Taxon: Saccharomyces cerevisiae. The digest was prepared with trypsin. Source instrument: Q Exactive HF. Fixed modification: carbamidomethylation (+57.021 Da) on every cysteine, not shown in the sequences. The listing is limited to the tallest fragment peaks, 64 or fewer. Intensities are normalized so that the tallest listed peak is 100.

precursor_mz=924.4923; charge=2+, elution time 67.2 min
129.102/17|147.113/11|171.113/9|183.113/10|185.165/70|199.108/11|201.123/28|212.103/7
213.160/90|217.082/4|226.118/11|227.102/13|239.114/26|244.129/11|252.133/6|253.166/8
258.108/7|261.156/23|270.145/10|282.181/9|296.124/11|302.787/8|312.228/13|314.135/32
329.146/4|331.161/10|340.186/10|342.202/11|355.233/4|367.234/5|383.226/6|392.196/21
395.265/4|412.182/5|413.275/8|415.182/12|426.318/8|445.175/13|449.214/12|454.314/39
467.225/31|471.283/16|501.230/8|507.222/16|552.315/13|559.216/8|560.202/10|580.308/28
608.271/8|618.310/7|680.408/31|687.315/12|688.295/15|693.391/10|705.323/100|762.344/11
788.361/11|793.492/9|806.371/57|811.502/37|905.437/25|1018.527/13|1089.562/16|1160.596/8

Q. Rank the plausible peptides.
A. VIVTSSTAALVTPTDMNK
Conf.: 0.99

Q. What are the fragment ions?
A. 129.102 = y1-H2O, 147.113 = y1, 171.113 = int TP-CO, 183.113 = int VT-H2O, 185.165 = a2, 199.108 = int TP, 201.123 = int VT, 213.160 = b2, 217.082 = int TD, 244.129 = y2-NH3, 261.156 = y2, 296.124 = int PTD-H2O, 312.228 = b3, 314.135 = int PTD, 331.161 = int STAA, 355.233 = int AALV, 392.196 = y3, 395.265 = b4-H2O, 413.275 = b4, 415.182 = int TPTD, 445.175 = int PTDM, 507.222 = y4, 559.216 = int PTDMN, 608.271 = y5, 687.315 = y6-H2O, 688.295 = y6-NH3, 705.323 = y6, 788.361 = y7-H2O, 806.371 = y7, 905.437 = y8, 1018.527 = y9, 1089.562 = y10, 1160.596 = y11

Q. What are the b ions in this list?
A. b2, b3 and b4.

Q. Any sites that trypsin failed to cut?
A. No missed cleavages.